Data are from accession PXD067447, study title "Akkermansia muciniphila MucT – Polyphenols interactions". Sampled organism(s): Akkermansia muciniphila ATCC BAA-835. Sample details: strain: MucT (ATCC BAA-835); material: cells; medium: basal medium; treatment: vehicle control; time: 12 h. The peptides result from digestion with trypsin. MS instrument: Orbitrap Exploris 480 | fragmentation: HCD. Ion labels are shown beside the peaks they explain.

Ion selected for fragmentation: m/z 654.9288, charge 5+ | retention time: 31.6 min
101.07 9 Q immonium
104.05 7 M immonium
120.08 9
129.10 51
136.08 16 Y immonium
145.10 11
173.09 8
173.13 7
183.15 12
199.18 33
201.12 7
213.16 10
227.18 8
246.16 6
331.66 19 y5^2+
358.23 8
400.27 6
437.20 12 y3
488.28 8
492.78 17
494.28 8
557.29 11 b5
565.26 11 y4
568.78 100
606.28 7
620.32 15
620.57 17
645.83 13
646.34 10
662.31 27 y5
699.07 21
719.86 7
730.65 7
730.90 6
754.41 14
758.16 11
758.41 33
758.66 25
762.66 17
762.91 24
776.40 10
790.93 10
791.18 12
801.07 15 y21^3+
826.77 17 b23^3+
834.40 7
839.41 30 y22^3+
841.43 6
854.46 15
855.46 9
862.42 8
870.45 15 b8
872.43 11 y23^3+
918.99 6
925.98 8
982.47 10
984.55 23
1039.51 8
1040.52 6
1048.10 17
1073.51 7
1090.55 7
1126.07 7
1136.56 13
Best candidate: KVVDDVVDGLTARGYPVDRLHGDMPQMMR - 0.90
Modified residues: none
Formula: C139H228N42O43S3
Calculated monoisotopic mass: 3269.6108 Da
Error: -1.0 ppm
Explained intensity: 22%
Backbone bonds with an ion: 8 of 28
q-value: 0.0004
From protein: RNA helicase (Amuc_0452, B2UNH8)
Protein's organism: Akkermansia muciniphila
Observed mass: 3269.608 Da